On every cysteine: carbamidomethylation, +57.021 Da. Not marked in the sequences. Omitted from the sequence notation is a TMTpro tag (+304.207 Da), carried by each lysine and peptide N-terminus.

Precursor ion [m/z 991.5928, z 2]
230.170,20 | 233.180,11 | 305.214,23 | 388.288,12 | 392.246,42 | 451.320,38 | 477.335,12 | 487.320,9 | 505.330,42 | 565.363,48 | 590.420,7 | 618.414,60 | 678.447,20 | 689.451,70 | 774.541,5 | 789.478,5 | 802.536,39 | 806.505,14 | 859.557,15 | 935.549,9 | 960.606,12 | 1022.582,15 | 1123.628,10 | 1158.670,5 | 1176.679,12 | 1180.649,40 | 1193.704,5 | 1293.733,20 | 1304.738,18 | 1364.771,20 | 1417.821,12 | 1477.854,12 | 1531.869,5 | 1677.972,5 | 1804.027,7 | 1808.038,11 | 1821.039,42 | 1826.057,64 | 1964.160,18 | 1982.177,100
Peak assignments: y1 = 451.320, y2 = 565.363, y3 = 678.447, y4 = 806.505, y5 = 935.549, y6 = 1022.582, y7 = 1123.628, y8 = 1180.649, y9 = 1293.733, y10 = 1364.771, y11 = 1477.854, b1 = 392.246, b2 = 505.330, b3 = 618.414, b4 = 689.451, b5 = 802.536, b6 = 859.557, b7 = 960.606, b9 = 1176.679, b10 = 1304.738, b11 = 1417.821, b12 = 1531.869, y4-17 = 789.478, b2-18 = 487.320, b9-18 = 1158.670, a2 = 477.335, a3 = 590.420, a5 = 774.541, p = 1982.177, whole tag = 305.214
Candidate: SILALGTSEQINK
Confidence in the match: 0.99
Modified residues: only the fixed ones
Explained intensity: 79%
Cleavages seen: 12 of 12
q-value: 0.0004
Protein match: Acyl-coenzyme A oxidase (ACOX2, A0A9F2NW75)
Residues: 125-137
Taxon: Python bivittatus
Residues the ladder does not order: none

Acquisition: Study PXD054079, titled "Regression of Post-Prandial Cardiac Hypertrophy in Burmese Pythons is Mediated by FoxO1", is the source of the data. Sample organism: Python bivittatus. Conditions of this sample: material: heart ventricle tissue; mixed: pooled feeding timepoints (TMT multiplex). The enzyme used for digestion was trypsin. Note that the instrument was Q Exactive HF-X. Fragment m/z values are singly charged equivalents where a charge could be assigned, and as recorded otherwise.